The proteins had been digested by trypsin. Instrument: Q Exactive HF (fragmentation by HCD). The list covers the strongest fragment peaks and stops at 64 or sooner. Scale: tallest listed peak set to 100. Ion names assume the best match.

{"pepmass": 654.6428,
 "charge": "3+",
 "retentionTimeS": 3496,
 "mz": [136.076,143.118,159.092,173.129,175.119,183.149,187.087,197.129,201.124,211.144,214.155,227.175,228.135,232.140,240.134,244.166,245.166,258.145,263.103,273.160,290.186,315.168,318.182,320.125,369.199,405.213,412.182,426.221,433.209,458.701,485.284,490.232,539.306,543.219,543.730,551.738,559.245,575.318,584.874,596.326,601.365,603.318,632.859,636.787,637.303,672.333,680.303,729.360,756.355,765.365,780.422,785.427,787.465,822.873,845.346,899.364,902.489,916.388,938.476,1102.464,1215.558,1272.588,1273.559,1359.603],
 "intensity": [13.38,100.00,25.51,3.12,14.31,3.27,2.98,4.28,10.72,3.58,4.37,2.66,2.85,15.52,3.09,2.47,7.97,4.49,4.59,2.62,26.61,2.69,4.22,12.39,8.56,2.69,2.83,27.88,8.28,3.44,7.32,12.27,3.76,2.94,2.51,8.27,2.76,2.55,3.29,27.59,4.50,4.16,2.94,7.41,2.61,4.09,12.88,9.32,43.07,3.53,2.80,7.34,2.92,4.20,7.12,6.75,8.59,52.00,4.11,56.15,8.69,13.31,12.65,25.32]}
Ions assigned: 175.119 y1 +R; 232.140 y2 +G; 369.199 y3 +H; 426.221 y4 +G; 539.306 y5 +L; 596.326 y6 +G; 756.355 y7 +C(+57.02); 916.388 y8 +C(+57.02); 458.701 y8++; 1102.464 y9 +W; 551.738 y9++; 1215.558 y10 +L; 1272.588 y11 +G; 636.787 y11++; 1359.603 y12 +S; 680.303 y12++; 765.365 y14++ +GL; 822.873 y15++ +D; 318.182 b2 +(+57.02)-IF; 433.209 b3 +D; 490.232 b4 +G; 603.318 b5 +L; 899.364 y8-NH3; 543.219 y9-NH3++; 672.333 b6-H2O; 729.360 b7-H2O; 143.118 a1; 290.186 a2; 405.213 a3; 575.318 a5; 173.129 internal LS-CO; 201.124 internal LS; 228.135 internal GLG; 240.134 internal GLS-H2O; 258.145 internal GLS; 263.103 internal FD; 315.168 internal GLSG; 320.125 internal FDG; 159.092 imm(W)
Sequence: (+57.02)-IFDGLSGLWC(+57.02)C(+57.02)GLGHGR, moderate, 70%
Measured neutral mass: 1960.907 Da